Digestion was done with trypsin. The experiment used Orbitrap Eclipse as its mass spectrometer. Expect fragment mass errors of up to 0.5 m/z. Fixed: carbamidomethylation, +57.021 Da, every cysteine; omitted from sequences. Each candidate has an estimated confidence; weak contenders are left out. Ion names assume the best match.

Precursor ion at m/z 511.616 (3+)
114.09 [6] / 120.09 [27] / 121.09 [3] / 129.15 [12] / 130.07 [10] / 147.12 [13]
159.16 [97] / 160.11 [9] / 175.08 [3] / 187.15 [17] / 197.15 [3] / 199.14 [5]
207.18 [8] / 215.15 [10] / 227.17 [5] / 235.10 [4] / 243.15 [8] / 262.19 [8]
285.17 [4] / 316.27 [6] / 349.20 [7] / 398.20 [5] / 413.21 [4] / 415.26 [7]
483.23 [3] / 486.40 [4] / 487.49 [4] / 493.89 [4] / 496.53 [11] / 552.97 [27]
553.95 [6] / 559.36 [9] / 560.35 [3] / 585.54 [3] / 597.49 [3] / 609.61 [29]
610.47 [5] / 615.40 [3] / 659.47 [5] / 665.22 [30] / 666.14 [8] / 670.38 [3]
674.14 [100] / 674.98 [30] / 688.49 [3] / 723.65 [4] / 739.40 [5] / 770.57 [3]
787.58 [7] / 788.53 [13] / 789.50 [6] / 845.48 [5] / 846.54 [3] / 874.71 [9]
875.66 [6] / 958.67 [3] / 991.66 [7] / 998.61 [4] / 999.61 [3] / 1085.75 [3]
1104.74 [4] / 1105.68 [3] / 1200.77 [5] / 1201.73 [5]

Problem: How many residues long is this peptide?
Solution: 13 residues in total.

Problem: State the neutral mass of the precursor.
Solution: 1531.826 Da. Working: subtract the proton mass 1.00728 from the m/z, then multiply by 3.

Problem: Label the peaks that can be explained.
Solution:
mz,ion
120.09,immonium F
129.15,y_1-H2O+
147.12,y_1+
159.16,a_2+
187.15,b_2+
215.15,b_4++
262.19,y_2+
316.27,b_3+
349.20,y_3+
496.53,y_8++
552.97,y_9++
559.36,y_5+
560.35,y_5+ M+1
609.61,y_10++
670.38,y_6-H2O+
674.14,y_11++
688.49,y_6+
723.65,y_12++
845.48,b_7+
846.54,b_7+ M+1
991.66,y_8+
1104.74,y_9+
1105.68,y_9+ M+1

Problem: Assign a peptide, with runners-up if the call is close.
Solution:
#1 SVELLFREPLSDK [near certain]